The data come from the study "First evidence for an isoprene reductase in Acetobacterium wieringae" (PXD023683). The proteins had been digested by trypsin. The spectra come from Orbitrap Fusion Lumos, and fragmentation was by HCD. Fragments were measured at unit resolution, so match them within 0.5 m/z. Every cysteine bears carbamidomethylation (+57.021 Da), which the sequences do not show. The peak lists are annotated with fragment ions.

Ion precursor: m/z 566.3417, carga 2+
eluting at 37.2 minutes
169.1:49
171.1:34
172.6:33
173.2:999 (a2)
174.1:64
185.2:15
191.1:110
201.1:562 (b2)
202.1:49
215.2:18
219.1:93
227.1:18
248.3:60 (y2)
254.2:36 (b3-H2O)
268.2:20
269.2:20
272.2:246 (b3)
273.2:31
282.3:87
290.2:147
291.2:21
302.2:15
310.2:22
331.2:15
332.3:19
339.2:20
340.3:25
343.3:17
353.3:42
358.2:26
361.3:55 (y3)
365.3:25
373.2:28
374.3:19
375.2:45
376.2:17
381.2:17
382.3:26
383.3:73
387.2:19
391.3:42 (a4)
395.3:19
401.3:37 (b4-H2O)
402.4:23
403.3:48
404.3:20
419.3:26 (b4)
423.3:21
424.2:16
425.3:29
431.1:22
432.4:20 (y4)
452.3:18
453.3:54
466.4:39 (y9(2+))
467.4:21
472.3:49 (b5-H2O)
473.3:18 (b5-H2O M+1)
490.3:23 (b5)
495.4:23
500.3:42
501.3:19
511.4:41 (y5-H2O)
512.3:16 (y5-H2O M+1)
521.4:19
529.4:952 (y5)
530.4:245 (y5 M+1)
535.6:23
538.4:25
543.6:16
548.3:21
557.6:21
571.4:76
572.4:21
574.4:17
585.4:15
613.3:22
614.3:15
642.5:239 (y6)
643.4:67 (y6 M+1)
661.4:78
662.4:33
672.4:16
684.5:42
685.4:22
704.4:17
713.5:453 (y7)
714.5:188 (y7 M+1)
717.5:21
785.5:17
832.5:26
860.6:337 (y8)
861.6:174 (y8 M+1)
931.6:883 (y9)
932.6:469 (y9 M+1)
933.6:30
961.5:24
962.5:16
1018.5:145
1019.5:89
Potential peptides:
1) TVAFAIPAITK - high
PTMs: none
Calculated mass: 1130.6699 Da
Explained intensity: 71%
Measured neutral mass: 1130.669 Da
Order not fixed by the main ion series: T1-V2, T10-K11